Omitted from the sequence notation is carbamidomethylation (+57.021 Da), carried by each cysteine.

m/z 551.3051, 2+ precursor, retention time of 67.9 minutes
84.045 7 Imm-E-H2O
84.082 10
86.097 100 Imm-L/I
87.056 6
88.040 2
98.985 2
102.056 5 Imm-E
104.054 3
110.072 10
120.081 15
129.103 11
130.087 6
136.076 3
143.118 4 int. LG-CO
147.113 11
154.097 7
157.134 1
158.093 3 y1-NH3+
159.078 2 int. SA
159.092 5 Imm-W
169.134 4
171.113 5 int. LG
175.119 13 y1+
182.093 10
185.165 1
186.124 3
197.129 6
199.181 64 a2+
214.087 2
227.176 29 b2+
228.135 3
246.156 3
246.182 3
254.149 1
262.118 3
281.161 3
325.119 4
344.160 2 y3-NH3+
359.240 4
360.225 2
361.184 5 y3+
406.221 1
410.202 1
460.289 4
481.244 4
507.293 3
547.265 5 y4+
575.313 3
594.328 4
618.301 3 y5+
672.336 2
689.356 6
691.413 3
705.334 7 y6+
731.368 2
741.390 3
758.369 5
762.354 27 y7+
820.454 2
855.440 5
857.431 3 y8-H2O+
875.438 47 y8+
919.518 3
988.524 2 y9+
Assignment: LILGSAWGER, high
Modifications: none | Formula: C50H80N14O14 | Calculated monoisotopic mass: 1100.5978 Da | Precursor error: -2.0 ppm | Explained intensity: 64% | Bonds covered: 8 of 9 | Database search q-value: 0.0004 | Organism: Paracoccus denitrificans | Precursor neutral mass: 1100.596 Da | Order not shown by the fragments: G8-E9

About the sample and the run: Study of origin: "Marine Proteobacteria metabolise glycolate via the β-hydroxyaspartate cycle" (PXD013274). Organism(s): Paracoccus denitrificans PD1222. Recorded for this sample: strain: PD1222; material: cells; time: mid-exponential phase; extract: SDS lysate, tryptic peptides (SP3). Peptides were generated by digestion with trypsin. The instrument used was Q Exactive.